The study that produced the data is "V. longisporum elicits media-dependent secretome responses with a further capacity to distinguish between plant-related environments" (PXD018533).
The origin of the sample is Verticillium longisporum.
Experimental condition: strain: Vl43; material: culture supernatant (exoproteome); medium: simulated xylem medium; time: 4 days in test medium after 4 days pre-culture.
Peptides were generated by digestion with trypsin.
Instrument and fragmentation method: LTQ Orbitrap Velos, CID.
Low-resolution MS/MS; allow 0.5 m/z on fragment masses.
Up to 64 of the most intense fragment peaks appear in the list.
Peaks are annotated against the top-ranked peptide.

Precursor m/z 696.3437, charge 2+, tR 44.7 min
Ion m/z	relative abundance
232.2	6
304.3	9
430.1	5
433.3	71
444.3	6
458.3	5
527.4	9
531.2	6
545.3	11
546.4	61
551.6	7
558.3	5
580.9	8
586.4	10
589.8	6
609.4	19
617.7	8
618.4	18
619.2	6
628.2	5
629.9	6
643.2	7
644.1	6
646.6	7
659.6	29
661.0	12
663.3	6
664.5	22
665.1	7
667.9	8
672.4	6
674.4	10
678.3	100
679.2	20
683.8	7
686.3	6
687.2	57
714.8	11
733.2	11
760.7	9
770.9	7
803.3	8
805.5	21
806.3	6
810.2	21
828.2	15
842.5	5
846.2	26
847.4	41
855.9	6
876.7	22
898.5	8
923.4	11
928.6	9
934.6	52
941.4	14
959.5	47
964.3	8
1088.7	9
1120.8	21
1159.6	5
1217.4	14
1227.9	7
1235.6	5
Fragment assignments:
304.3 → y2
433.3 → y3
458.3 → b4
527.4 → b5-H2O
545.3 → b5
546.4 → y4
618.4 → y10++
659.6 → y5
667.9 → y11++
687.2 → prec-H2O++
733.2 → b7
760.7 → y6
847.4 → y7
934.6 → y8
959.5 → b9
1088.7 → b10
1120.8 → y9
1235.6 → y10
Candidates:
- GVDWSSTLIEER	0.99
Molecular formula: C60H94N16O22
Precursor error: -0.0 ppm
Explained intensity: 47%
Backbone bonds with an ion: 10 of 11
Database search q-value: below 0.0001
Neutral mass: 1390.673 Da
Residues whose order the peaks leave open: E11-R12